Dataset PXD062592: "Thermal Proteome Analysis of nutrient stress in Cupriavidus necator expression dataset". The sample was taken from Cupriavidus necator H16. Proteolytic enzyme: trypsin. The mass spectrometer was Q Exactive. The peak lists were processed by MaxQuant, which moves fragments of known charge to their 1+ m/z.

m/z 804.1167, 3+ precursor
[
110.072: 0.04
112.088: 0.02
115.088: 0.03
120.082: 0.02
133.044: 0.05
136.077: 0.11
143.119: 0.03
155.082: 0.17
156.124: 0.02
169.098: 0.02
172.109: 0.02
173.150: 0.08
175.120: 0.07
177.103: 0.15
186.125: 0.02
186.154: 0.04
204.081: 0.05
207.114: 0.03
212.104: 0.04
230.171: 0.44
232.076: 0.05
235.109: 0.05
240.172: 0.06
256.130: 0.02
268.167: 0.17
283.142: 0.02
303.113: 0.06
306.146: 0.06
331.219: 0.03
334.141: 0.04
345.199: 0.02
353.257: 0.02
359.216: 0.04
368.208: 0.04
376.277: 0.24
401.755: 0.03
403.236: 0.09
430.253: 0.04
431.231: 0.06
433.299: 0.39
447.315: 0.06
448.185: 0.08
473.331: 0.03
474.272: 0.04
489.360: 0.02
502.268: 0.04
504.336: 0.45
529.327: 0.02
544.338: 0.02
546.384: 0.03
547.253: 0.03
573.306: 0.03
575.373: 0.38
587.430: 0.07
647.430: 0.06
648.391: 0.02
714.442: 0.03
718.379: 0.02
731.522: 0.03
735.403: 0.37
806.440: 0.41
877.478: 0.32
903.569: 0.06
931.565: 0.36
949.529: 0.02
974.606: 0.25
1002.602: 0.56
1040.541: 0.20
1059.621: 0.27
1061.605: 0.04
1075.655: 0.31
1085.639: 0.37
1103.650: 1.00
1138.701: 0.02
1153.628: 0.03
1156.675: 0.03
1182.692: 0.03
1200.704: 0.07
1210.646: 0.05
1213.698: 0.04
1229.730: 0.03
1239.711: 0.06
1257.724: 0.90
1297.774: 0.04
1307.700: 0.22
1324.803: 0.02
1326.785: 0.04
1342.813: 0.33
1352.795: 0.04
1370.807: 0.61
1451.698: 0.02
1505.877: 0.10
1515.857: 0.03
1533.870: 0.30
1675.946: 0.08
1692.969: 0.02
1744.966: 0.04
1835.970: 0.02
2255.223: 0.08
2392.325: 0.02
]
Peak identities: 376.277 = y1 | 433.299 = y2 | 504.336 = y3 | 575.373 = y4 | 735.403 = y5 | 368.208 = y5^2+ | 806.440 = y6 | 877.478 = y7 | 1040.541 = y8 | 1153.628 = y9 | 1210.646 = y10 | 1307.700 = y11 | 587.430 = b1 | 931.565 = b4 | 1002.602 = b5 | 1103.650 = b6 | 1200.704 = b7 | 1257.724 = b8 | 1370.807 = b9 | 1533.870 = b10 | 1675.946 = b12 | 1835.970 = b13 | 718.379 = y5-17 | 1085.639 = b6-18 | 1182.692 = b7-18 | 1239.711 = b8-18 | 1352.795 = b9-18 | 1515.857 = b10-18 | 903.569 = a4 | 974.606 = a5 | 1075.655 = a6 | 1229.730 = a8 | 1342.813 = a9 | 1505.877 = a10 | 155.082 = internal-PG | 204.081 = internal-AC(+57.02)-28 | 207.114 = internal-YA-28 | 232.076 = internal-AC(+57.02) | 235.109 = internal-YA | 256.130 = internal-TPG | 268.167 = internal-PGL | 303.113 = internal-AAC(+57.02) | 306.146 = internal-YAA | 431.231 = internal-PGLY | 502.268 = internal-PGLYA | 573.306 = internal-PGLYAA | 133.044 = imm C(cam) | 136.077 = imm Y | 230.171 = tag ion
Top candidate: (+229.16)-K(+229.16)TDQATPGLYAAC(+57.02)AAGK(+229.16) (very high, 99%)
Explained intensity: 82% | Taxon: Cupriavidus necator | Measured neutral mass: 2409.328 Da